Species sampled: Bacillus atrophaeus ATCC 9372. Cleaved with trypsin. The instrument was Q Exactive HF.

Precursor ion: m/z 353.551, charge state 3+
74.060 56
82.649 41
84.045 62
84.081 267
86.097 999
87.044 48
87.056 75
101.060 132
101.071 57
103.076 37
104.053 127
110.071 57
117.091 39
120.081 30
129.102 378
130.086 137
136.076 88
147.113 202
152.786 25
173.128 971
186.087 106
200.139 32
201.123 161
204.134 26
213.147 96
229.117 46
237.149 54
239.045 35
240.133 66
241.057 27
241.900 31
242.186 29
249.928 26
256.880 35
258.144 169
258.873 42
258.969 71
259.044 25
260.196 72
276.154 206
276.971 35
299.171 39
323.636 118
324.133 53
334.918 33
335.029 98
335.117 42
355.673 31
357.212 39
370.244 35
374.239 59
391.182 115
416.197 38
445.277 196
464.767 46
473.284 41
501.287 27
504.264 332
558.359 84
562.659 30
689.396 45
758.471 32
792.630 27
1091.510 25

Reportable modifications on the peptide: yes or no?
No, none.

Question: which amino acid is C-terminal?
It is lysine (K).

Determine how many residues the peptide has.
Residue count: 9.

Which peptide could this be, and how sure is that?
IKQMLANIK, high

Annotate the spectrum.
m/z 74.060: y_1++
m/z 84.045: imm. Q-NH3
m/z 84.081: imm. K-NH3
m/z 86.097: imm. L/I
m/z 87.056: imm. N
m/z 101.071: imm. Q
m/z 104.053: imm. M
m/z 129.102: y_1-H2O+
m/z 130.086: y_1-NH3+
m/z 147.113: y_1+
m/z 242.186: b_2+
m/z 260.196: y_2+
m/z 299.171: b_5-NH3++
m/z 357.212: y_3-NH3+
m/z 370.244: b_3+
m/z 374.239: y_3+
m/z 445.277: y_4+
m/z 464.767: y_8-NH3++
m/z 473.284: y_8++
m/z 501.287: b_4+
m/z 558.359: y_5+
m/z 689.396: y_6+

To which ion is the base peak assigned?
The signal at m/z 86.097 corresponds to imm. L/I, namely the immonium ion of leucine or isoleucine.

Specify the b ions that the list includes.
b2, b3 and b4.